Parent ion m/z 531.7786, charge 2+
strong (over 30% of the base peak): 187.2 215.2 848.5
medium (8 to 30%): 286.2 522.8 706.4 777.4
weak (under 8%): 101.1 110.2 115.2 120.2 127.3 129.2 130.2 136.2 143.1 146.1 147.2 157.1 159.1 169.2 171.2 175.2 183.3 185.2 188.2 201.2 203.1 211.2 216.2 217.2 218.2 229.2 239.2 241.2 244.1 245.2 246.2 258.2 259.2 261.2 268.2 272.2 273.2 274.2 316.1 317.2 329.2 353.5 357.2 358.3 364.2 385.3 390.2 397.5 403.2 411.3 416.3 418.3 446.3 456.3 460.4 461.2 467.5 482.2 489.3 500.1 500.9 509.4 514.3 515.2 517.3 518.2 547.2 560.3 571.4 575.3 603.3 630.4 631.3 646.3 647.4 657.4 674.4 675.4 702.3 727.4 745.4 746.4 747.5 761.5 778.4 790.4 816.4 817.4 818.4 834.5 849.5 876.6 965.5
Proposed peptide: TLAAMEEVAK
Conf.: 99%
Other contenders: n/a
Calculated monoisotopic mass: 1061.5427 Da | Cleavages seen: 8 of 9 | Neutral mass: 1061.543 Da | Order not shown by the fragments: T1-L2
Peak annotations:
a2 187.2
y8 848.5
b2 215.2
y7 777.4
y6 706.4
b3 286.2
precursor-H2O(2+) 522.8
y3 317.2
y5 575.3
y2 218.2
y4 446.3
y1-H2O 129.2
y1 147.2
y8 M+1 849.5
y2-NH3 201.2
a8 817.4
b4 357.2
b3-H2O 268.2
y7 M+1 778.4

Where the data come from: Sample origin: Salmonella phage SPN3US. Recorded for this sample: material: cells; medium: M9CA medium with glucose. Digestion enzyme: trypsin. Spectra from Orbitrap Fusion Lumos. Fragments were measured at unit resolution, so match them within 0.5 m/z.